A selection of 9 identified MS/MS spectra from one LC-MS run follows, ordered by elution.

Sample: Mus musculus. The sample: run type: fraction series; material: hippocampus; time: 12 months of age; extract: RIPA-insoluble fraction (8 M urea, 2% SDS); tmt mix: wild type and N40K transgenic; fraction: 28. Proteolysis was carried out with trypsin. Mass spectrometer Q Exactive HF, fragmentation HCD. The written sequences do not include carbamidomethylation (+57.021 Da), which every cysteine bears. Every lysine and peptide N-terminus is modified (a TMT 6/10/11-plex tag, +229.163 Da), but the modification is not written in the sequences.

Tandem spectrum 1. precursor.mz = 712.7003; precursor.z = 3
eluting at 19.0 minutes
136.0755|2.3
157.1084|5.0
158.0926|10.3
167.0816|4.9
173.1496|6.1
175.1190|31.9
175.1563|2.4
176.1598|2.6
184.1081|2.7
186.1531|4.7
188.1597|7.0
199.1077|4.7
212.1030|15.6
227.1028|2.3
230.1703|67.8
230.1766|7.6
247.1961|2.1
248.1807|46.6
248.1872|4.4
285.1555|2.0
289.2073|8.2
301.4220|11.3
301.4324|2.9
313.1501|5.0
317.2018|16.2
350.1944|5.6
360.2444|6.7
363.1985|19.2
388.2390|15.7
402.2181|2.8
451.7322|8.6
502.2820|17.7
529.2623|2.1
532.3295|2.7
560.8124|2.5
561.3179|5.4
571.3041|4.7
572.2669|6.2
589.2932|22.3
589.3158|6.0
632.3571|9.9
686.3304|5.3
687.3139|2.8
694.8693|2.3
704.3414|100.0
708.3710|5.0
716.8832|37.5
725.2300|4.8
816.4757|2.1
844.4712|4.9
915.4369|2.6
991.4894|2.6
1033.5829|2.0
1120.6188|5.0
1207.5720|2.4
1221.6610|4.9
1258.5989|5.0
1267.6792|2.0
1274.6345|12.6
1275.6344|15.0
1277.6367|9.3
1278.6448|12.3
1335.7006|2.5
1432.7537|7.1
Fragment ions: y1 +R at 175.1190, y3 +ST at 363.1985, y5 +PE at 589.2932, y7 +SK at 1033.5829, y8 +S at 1120.6188, y8^2 at 560.8124, y9 +T at 1221.6610, y10 +N at 1335.7006, y11 +P at 1432.7537, y11^2 at 716.8832, b1 +S at 317.2018, b2 +A at 388.2390, b3 +N at 502.2820, b4 +S at 589.3158, b5 +D at 704.3414, b7 +PN at 915.4369, y1-H2O at 157.1084, y1-NH3 at 158.0926, y5-NH3 at 572.2669, y11-NH3^2 at 708.3710, b4-H2O at 571.3041, b5-H2O at 686.3304, b5-NH3 at 687.3139, a1 at 289.2073, a2 at 360.2444, a4 at 561.3179, internal PN-CO at 184.1081, internal PE-CO at 199.1077, internal PN at 212.1030, internal PE at 227.1028, internal PNT at 313.1501, internal SSK at 532.3295, internal PNTSSK at 844.4712, intact tag at 230.1703
Likeliest peptide: SANSDPNTSSKPESTR
Match probability: 0.99
Error: -3.3 ppm
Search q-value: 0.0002
Residues whose order the peaks leave open: S10-K11, P12-E13, S14-T15

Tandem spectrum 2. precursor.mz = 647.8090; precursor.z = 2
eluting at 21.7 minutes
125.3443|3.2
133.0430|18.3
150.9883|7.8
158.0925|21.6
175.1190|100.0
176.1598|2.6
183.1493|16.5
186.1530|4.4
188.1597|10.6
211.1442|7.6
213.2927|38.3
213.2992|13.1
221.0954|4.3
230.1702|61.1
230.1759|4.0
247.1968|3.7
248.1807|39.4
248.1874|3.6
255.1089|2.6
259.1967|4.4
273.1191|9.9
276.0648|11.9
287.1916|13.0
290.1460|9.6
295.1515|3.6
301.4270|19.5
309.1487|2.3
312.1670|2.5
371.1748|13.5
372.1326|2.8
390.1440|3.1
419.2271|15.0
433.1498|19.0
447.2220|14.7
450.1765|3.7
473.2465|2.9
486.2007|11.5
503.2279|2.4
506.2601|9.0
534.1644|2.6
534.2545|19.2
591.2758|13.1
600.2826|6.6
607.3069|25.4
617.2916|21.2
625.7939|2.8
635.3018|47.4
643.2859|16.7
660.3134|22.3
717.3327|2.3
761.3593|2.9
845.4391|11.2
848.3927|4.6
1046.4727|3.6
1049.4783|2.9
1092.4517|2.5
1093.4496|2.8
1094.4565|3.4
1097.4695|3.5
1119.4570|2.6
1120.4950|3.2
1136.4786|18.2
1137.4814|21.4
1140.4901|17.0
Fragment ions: y1 +R at 175.1190, y2 +D at 290.1460, y3 +C at 450.1765, y5 +PL at 660.3134, y6 +T at 761.3593, y7 +S at 848.3927, b1 +G at 287.1916, b2 +C at 447.2220, b3 +S at 534.2545, b4 +T at 635.3018, b6 +PL at 845.4391, b8 +CD at 1120.4950, y1-NH3 at 158.0925, y2-NH3 at 273.1191, y3-NH3 at 433.1498, y5-NH3 at 643.2859, b4-H2O at 617.2916, a1 at 259.1967, a2 at 419.2271, a3 at 506.2601, a4 at 607.3069, internal PL-CO at 183.1493, internal PL at 211.1442, internal CD at 276.0648, internal PLC at 371.1748, internal PLCD at 486.2007, immonium C(cam) at 133.0430, intact tag at 230.1702
Likeliest peptide: GCSTPLCDR
Match probability: 0.99
Error: +2.0 ppm
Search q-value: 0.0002
Residues whose order the peaks leave open: P5-L6

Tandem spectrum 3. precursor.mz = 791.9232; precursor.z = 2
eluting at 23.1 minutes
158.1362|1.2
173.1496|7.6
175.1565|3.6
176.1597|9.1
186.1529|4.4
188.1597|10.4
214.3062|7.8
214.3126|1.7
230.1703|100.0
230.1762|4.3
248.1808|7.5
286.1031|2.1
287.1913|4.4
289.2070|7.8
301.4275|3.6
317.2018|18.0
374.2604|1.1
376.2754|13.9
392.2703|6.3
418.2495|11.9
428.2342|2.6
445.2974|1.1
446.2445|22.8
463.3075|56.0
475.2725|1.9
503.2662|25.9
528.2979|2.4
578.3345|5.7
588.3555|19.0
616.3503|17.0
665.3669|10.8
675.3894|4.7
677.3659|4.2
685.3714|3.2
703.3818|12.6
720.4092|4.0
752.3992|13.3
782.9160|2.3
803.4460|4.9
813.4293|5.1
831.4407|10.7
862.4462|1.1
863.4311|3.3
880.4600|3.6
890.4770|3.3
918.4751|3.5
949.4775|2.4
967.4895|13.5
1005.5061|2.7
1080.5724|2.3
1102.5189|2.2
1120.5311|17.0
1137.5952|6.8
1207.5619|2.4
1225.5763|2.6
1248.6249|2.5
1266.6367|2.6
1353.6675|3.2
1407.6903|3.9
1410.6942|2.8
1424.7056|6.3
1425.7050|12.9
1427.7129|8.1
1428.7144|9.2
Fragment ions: y1 +K at 376.2754, y2 +S at 463.3075, y3 +D at 578.3345, y4 +S at 665.3669, y5 +S at 752.3992, y6 +Q at 880.4600, y7 +S at 967.4895, y8 +L at 1080.5724, y9 +G at 1137.5952, y10 +E at 1266.6367, b1 +S at 317.2018, b2 +E at 446.2445, b3 +G at 503.2662, b4 +L at 616.3503, b5 +S at 703.3818, b6 +Q at 831.4407, b7 +S at 918.4751, b8 +S at 1005.5061, b9 +D at 1120.5311, b10 +S at 1207.5619, y2-H2O at 445.2974, y6-H2O at 862.4462, y6-NH3 at 863.4311, y7-H2O at 949.4775, y10-H2O at 1248.6249, b2-H2O at 428.2342, b5-H2O at 685.3714, b6-H2O at 813.4293, b9-H2O at 1102.5189, a1 at 289.2070, a2 at 418.2495, a3 at 475.2725, a4 at 588.3555, a5 at 675.3894, a6 at 803.4460, a7 at 890.4770, parent-H2O^2 at 782.9160, intact tag at 230.1703
Likeliest peptide: SEGLSQSSDSK
Match probability: 0.99
Error: +4.2 ppm
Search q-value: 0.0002
Residues whose order the peaks leave open: none

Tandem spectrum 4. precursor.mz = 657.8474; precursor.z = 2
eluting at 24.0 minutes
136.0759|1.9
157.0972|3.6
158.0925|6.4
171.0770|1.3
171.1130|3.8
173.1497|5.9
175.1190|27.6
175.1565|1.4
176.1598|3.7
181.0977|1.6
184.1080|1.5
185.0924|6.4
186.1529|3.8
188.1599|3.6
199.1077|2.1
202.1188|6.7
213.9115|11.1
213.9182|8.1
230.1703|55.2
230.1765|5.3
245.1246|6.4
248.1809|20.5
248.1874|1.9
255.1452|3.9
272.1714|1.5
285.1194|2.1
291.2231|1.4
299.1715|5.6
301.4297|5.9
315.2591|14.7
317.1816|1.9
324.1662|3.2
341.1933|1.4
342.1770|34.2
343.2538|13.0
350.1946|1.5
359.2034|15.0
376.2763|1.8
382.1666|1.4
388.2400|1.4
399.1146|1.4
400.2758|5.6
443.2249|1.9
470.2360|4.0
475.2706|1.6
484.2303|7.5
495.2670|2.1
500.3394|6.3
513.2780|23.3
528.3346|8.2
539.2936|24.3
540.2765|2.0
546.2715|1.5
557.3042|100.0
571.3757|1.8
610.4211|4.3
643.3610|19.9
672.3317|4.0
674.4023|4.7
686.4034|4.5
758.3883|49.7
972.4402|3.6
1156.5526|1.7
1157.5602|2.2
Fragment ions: y1 +R at 175.1190, y3 +PS at 359.2034, y5 +PT at 557.3042, y6 +D at 672.3317, y9 +GQD at 972.4402, b1 +L at 343.2538, b2 +G at 400.2758, b3 +Q at 528.3346, b4 +D at 643.3610, b5 +D at 758.3883, y1-NH3 at 158.0925, y2-NH3 at 245.1246, y3-H2O at 341.1933, y3-NH3 at 342.1770, y4-NH3 at 443.2249, y5-H2O at 539.2936, y5-NH3 at 540.2765, a1 at 315.2591, a3 at 500.3394, internal PS-CO at 157.0972, internal PT-CO at 171.1130, internal PT-H2O at 181.0977, internal PS at 185.0924, internal PT at 199.1077, intact tag at 230.1703
Likeliest peptide: LGQDDPTPSR
Match probability: 0.99
Error: +1.8 ppm
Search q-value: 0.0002
Residues whose order the peaks leave open: P6-T7, P8-S9

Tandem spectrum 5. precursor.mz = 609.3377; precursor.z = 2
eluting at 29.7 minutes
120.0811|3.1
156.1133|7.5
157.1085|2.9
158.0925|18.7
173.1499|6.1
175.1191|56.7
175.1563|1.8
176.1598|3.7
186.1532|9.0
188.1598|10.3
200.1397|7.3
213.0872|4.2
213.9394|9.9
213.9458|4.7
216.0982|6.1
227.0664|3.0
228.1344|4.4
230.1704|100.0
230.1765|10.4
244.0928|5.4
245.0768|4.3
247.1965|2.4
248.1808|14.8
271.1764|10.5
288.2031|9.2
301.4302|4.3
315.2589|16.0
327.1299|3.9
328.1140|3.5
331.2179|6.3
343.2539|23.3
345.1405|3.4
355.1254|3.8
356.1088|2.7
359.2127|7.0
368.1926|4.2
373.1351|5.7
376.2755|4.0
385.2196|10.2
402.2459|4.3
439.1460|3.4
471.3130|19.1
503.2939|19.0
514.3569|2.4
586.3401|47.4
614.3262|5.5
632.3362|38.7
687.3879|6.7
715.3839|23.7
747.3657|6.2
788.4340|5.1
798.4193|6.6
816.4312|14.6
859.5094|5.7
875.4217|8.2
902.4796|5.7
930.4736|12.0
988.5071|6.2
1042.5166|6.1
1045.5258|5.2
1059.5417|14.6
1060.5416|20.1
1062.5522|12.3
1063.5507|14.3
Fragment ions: y1 +R at 175.1191, y2 +L at 288.2031, y3 +N at 402.2459, y4 +T at 503.2939, y5 +E at 632.3362, y6 +D at 747.3657, y7 +Q at 875.4217, b1 +L at 343.2539, b2 +Q at 471.3130, b3 +D at 586.3401, b4 +E at 715.3839, b5 +T at 816.4312, b6 +N at 930.4736, y1-H2O at 157.1085, y1-NH3 at 158.0925, y2-NH3 at 271.1764, y3-NH3 at 385.2196, y5-H2O at 614.3262, b5-H2O at 798.4193, a1 at 315.2589, a4 at 687.3879, a5 at 788.4340, a6 at 902.4796, internal NL-CO at 200.1397, internal TN at 216.0982, internal DE-H2O at 227.0664, internal NL at 228.1344, internal QD at 244.0928, internal DE at 245.0768, internal ETN-H2O at 327.1299, internal ETN at 345.1405, internal QDE-H2O at 355.1254, internal QDE at 373.1351, intact tag at 230.1704
Likeliest peptide: LQDETNLR
Match probability: 0.99
Error: -0.5 ppm
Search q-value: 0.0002
Residues whose order the peaks leave open: none

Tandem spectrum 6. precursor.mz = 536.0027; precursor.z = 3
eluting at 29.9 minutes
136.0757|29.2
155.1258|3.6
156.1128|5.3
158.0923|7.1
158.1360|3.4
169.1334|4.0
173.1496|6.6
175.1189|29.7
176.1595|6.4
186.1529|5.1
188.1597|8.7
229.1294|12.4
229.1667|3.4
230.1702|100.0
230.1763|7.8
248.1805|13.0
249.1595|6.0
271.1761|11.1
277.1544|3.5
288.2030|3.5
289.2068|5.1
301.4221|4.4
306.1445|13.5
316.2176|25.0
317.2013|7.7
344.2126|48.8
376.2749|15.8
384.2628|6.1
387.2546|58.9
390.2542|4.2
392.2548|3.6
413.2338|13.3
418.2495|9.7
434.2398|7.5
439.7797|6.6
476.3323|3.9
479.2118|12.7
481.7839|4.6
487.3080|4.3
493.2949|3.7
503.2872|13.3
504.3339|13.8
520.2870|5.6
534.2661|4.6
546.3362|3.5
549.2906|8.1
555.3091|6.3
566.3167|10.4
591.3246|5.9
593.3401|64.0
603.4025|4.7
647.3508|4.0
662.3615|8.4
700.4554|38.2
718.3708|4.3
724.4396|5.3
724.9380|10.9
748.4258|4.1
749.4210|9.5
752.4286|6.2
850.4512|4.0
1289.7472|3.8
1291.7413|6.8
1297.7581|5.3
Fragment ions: y1 +K at 376.2749, y2 +Q at 504.3339, y3 +V at 603.4025, y4 +P at 700.4554, b1 +S at 317.2013, b2 +T at 418.2495, b3 +M at 549.2906, y2-NH3 at 487.3080, b5-H2O^2 at 493.2949, a1 at 289.2068, a2 at 390.2542, intact tag at 230.1702
Likeliest peptide: STMKPVQK
Match probability: 0.90
Error: -1.8 ppm
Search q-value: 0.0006
Residues whose order the peaks leave open: none

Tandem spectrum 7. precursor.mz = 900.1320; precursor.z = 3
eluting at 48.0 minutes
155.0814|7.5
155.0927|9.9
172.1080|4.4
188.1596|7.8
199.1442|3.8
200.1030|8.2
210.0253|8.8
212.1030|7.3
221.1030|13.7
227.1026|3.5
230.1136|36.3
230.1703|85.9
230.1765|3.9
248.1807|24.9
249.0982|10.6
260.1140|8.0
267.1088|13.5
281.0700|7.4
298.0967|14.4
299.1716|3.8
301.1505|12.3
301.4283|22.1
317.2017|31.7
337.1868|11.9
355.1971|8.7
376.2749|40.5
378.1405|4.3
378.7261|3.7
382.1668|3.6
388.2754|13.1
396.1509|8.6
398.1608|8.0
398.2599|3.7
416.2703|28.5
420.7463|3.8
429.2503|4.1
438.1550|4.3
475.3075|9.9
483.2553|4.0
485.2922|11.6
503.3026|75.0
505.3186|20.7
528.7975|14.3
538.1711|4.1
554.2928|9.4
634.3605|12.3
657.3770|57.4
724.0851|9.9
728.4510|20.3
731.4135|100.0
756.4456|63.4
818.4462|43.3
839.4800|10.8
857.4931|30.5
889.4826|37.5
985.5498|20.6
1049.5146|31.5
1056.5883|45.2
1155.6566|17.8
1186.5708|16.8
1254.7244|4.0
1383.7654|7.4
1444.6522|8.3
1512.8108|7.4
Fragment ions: y1 +K at 376.2749, y2 +E at 505.3186, y3 +E at 634.3605, y4 +P at 731.4135, y5 +S at 818.4462, y6 +A at 889.4826, y7 +C at 1049.5146, y8 +H at 1186.5708, y10 +EE at 1444.6522, b1 +S at 317.2017, b2 +V at 416.2703, b3 +S at 503.3026, b5 +PG at 657.3770, b6 +V at 756.4456, b7 +T at 857.4931, b8 +Q at 985.5498, b9 +A at 1056.5883, b10 +V at 1155.6566, b11 +V at 1254.7244, b12 +E at 1383.7654, b13 +E at 1512.8108, b2-H2O at 398.2599, b3-H2O at 485.2922, b7-H2O at 839.4800, a2 at 388.2754, a3 at 475.3075, a6 at 728.4510, internal PG at 155.0814, internal QA-CO at 172.1080, internal VV at 199.1442, internal QA at 200.1030, internal TQ-H2O at 212.1030, internal PE at 227.1026, internal TQ at 230.1136, internal EH-H2O at 249.0982, internal EH at 267.1088, internal HC at 298.0967, internal QAV at 299.1716, internal TQA at 301.1505, internal PGVT at 355.1971, internal EEH-H2O at 378.1405, internal EEH at 396.1509, internal PGVTQ at 483.2553, internal PGVTQA at 554.2928, intact tag at 230.1703
Likeliest peptide: SVSPGVTQAVVEEHCASPEEK
Match probability: 0.99
Error: +2.1 ppm
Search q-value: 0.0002
Residues whose order the peaks leave open: P4-G5

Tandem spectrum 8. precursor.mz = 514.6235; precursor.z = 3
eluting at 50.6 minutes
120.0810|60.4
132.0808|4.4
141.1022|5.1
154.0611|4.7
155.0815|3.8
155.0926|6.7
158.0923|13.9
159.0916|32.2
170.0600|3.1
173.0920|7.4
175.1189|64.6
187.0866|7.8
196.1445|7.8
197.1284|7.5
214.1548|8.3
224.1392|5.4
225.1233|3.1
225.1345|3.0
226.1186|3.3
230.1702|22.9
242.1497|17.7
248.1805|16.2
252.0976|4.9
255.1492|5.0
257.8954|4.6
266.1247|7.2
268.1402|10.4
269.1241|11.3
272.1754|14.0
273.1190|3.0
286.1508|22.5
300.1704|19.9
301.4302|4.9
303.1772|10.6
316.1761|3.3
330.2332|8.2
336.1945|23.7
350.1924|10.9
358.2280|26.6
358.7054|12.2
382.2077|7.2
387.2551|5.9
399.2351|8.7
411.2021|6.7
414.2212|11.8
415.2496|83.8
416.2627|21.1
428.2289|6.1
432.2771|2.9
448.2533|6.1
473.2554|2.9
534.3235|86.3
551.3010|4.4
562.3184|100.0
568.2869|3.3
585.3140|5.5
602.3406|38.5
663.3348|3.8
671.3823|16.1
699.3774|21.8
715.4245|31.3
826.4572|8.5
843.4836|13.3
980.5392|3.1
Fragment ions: y1 +R at 175.1189, y2 +Q at 303.1772, y3 +L at 416.2627, y4 +W at 602.3406, y5 +L at 715.4245, y6 +Q at 843.4836, y7 +H at 980.5392, b1 +Q at 358.2280, b2 +G at 415.2496, b3 +F at 562.3184, b4 +H at 699.3774, b4^2 at 350.1924, b5^2 +Q at 414.2212, y1-NH3 at 158.0923, y2-NH3 at 286.1508, y3-NH3 at 399.2351, y4-NH3 at 585.3140, y6-NH3 at 826.4572, a1 at 330.2332, a2 at 387.2551, a3 at 534.3235, a4 at 671.3823, internal QL-CO at 214.1548, internal QL at 242.1497, internal HQ at 266.1247, internal LW-CO at 272.1754, internal LW at 300.1704, internal QLW at 428.2289, immonium F at 120.0810, immonium W at 159.0916, intact tag at 230.1702
Likeliest peptide: QGFHQLWLQR
Match probability: 0.99
Error: +1.4 ppm
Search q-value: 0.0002
Residues whose order the peaks leave open: none

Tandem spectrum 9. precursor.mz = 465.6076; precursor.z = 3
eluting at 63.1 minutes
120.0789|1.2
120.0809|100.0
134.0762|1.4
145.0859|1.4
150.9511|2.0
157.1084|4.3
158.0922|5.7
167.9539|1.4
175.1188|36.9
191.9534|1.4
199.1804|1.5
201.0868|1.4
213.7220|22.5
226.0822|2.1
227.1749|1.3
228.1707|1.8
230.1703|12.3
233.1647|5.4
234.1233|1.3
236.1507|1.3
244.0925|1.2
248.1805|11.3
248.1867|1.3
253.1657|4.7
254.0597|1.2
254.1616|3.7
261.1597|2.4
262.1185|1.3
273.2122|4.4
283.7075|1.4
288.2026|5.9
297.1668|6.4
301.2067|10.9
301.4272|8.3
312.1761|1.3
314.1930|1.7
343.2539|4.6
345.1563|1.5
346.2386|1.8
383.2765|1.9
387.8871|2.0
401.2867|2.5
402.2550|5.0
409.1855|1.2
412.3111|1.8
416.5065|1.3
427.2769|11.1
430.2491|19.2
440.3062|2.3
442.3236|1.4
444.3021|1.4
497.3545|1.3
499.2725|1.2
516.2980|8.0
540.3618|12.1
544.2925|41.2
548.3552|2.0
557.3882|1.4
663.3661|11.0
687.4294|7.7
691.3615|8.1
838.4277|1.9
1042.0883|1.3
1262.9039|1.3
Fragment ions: y1 +R at 175.1188, y3 +LR at 444.3021, y4 +I at 557.3882, b1 +A at 301.2067, b2 +E at 430.2491, b3 +N at 544.2925, b4 +F at 691.3615, b5 +F at 838.4277, y1-H2O at 157.1084, y1-NH3 at 158.0922, y2-NH3 at 314.1930, y3-NH3 at 427.2769, y4-NH3 at 540.3618, y5-NH3 at 687.4294, a1 at 273.2122, a2 at 402.2550, a3 at 516.2980, a4 at 663.3661, internal IL-CO at 199.1804, internal EN-H2O at 226.0822, internal IL at 227.1749, internal FI-CO at 233.1647, internal NF-CO at 234.1233, internal EN at 244.0925, internal FI at 261.1597, internal NF at 262.1185, internal ILR at 383.2765, internal NFF at 409.1855, immonium F at 120.0809, intact tag at 230.1703
Likeliest peptide: AENFFILRR
Match probability: 0.99
Error: -1.7 ppm
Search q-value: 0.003
Residues whose order the peaks leave open: L7-R8